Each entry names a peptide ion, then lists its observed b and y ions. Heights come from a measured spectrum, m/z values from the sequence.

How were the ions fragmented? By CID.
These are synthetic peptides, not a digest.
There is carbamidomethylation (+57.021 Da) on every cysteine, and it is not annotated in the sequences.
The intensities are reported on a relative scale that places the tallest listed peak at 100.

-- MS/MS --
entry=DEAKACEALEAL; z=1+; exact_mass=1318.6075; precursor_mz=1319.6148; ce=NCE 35
(444.21,2) b4
(515.25,7) b5
(675.28,8) b6
(804.32,13) b7
(805.38,3) y7
(875.36,18) b8
(876.41,3) y8
(988.44,40) b9
(1004.51,12) y9
(1075.55,26) y10
(1117.48,80) b10
(1188.52,100) b11
(1204.59,14) y11

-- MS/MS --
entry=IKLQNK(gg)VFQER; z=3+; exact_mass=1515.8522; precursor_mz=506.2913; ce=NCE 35
(175.12,3) y1
(242.19,3) b2
(290.15,2) y4 2+
(299.19,1) b5 2+
(304.16,2) y2
(339.68,5) y5 2+
(420.26,5) b6 2+
(432.22,14) y3
(460.75,20) y6 2+
(469.79,25) b7 2+
(543.33,5) b8 2+
(579.29,71) y4
(581.80,100) y8 2+
(597.37,4) b5
(671.88,2) b10 2+
(678.36,31) y5
(702.39,34) y10 2+
(839.51,5) b6
(920.49,2) y6

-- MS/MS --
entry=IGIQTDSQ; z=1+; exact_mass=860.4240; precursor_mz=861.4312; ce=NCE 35
(284.20,4) b3
(349.14,1) y3
(412.26,33) b4
(450.18,13) y4
(513.30,15) b5
(578.24,41) y5
(628.33,100) b6
(691.33,14) y6
(715.36,48) b7
(748.35,10) y7

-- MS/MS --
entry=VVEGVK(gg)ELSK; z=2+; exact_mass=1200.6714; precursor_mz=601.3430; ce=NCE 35
(199.14,23) b2
(234.14,16) y2
(328.19,11) b3
(347.23,10) y3
(359.71,4) y5 2+
(385.21,15) b4
(409.24,2) y6 2+
(437.75,3) y7 2+
(476.27,34) y4
(484.28,28) b5
(484.77,5) b8 2+
(502.27,88) y8 2+
(528.29,4) b9 2+
(551.81,31) y9 2+
(718.41,81) y5
(726.41,16) b6
(817.48,13) y6
(855.46,7) b7
(874.50,79) y7
(968.54,29) b8
(1003.54,100) y8
(1055.57,27) b9
(1102.61,2) y9

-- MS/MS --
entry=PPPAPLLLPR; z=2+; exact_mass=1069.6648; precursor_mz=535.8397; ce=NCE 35
(195.11,3) b2
(272.17,1) y2
(354.74,15) y6 2+
(363.20,4) b4
(385.26,2) y3
(438.79,13) y8 2+
(487.31,100) y9 2+
(498.34,3) y4
(611.42,1) y5
(708.48,16) y6
(779.51,2) y7
(799.51,1) b8
(876.57,34) y8
(973.62,3) y9

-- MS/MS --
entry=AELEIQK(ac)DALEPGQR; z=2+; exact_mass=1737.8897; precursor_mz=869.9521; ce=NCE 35
(443.21,2) b4
(457.25,100) y4
(556.30,2) b5
(586.29,33) y5
(684.36,2) b6
(699.38,8) y6
(769.91,2) y13 2+
(770.42,7) y7
(854.46,7) b7
(885.44,11) y8
(969.49,5) b8
(1040.53,11) b9
(1055.55,7) y9
(1153.61,31) b10
(1183.61,9) y10
(1282.65,80) b11
(1296.69,3) y11
(1564.79,2) b14

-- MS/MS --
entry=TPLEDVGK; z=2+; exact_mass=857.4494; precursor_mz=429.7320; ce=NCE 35
(147.11,3) y1
(199.11,11) b2
(204.13,4) y2
(303.20,42) y3
(312.19,7) b3
(330.68,10) y6 2+
(379.21,100) y7 2+
(418.23,12) y4
(441.23,2) b4
(547.27,20) y5
(556.26,35) b5
(655.33,2) b6
(660.36,39) y6
(712.35,5) b7
(757.41,7) y7